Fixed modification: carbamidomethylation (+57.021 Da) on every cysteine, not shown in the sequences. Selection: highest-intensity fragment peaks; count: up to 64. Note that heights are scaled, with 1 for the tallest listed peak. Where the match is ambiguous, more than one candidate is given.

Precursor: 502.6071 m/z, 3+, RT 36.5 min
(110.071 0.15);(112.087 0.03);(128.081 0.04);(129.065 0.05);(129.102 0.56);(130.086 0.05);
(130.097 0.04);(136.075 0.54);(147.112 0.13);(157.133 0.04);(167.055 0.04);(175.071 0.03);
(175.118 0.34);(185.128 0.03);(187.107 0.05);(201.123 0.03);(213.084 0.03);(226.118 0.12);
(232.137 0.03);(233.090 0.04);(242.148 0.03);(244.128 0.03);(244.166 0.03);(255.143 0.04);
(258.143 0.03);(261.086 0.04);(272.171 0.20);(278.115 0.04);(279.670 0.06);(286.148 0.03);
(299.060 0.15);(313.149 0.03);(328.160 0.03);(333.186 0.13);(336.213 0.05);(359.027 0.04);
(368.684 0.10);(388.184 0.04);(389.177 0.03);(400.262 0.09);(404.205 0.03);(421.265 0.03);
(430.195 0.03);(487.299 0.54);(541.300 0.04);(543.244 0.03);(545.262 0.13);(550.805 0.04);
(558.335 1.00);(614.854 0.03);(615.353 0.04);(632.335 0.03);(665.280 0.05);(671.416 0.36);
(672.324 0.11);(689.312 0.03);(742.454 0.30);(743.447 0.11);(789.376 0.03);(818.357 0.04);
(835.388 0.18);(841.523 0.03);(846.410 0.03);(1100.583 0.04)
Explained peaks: 112.087: R-NH3 immonium | 136.075: Y immonium | 157.133: internal AI-CO | 175.118: y1 | 185.128: internal AI | 187.107: internal SV | 244.128: internal KD | 255.143: y2-NH3 | 258.143: internal SVA | 261.086: b2-NH3 | 272.171: y2 | 278.115: b2 | 279.670: y5^2+ | 336.213: y6^2+ | 388.184: internal KDGS | 389.177: b3-NH3 | 400.262: y3 | 421.265: y8^2+ | 487.299: y4 | 541.300: y5-NH3 | 545.262: b11-NH3^2+ | 550.805: y11^2+ | 558.335: y5 | 614.854: y12^2+ | 615.353: y12^2+ M+1 | 665.280: b6 | 671.416: y6 | 742.454: y7 | 818.357: b8-NH3 | 835.388: b8 | 841.523: y8
Best candidate: YNKDGSVAIASKPR
Confidence: 0.99
PTMs: none | Molecular formula: C65H108N20O21 | Share of listed intensity explained: 65% | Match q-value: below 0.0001 | Precursor neutral mass: 1504.799 Da | Stretches of unproven order: Y1-N2, D4-S6

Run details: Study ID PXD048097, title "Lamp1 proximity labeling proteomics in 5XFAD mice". Origin (species): Mus musculus. The sample was digested using trypsin. Recorded with HCD fragmentation (instrument: Q Exactive).